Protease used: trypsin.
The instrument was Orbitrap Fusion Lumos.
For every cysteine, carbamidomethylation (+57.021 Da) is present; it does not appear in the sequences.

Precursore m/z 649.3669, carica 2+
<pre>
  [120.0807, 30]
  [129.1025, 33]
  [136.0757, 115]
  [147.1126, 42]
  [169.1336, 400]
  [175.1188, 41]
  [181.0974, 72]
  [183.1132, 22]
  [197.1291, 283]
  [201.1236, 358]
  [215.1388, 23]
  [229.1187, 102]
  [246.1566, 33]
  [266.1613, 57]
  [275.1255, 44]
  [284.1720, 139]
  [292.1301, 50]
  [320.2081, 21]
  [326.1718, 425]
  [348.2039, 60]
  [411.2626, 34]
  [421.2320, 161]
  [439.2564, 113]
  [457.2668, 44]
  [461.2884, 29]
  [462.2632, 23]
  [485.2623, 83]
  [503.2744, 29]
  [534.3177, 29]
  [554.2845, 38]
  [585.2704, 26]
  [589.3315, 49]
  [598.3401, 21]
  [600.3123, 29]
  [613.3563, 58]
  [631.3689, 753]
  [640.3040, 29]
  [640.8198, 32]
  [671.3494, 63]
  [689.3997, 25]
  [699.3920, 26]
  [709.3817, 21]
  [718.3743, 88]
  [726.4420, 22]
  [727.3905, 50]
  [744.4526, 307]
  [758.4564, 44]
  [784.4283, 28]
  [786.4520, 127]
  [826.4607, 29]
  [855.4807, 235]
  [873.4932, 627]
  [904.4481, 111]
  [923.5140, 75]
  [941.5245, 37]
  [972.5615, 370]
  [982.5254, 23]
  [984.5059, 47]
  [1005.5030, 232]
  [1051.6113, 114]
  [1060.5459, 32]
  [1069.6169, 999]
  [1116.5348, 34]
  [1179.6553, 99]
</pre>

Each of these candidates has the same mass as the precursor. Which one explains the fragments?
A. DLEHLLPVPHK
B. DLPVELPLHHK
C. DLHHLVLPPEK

DLPVELPLHHK, labeled B. Matched b and y ion counts: 4 for A, 12 for B and 3 for C.

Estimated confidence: high, 99%
Assigned peaks: 147.1126 -> y1 +K; 284.1720 -> y2 +H; 421.2320 -> y3 +H; 534.3177 -> y4 +L; 631.3689 -> y5 +P; 744.4526 -> y6 +L; 873.4932 -> y7 +E; 972.5615 -> y8 +V; 1069.6169 -> y9 +P; 229.1187 -> b2 +DL; 326.1718 -> b3 +P; 554.2845 -> b5 +VE; 129.1025 -> y1-H2O; 266.1613 -> y2-H2O; 855.4807 -> y7-H2O; 1051.6113 -> y9-H2O; 201.1236 -> a2; 169.1336 -> PV-CO internal; 197.1291 -> PV internal; 275.1255 -> HH internal; 348.2039 -> PLH internal; 439.2564 -> LPVE internal; 461.2884 -> LPLH internal; 485.2623 -> PLHH internal
Likely also present: QWEAIAAAAPDR [z=2] - 175.1188 -> y1; 600.3123 -> y6; 671.3494 -> y7; 784.4283 -> y8; 984.5059 -> y10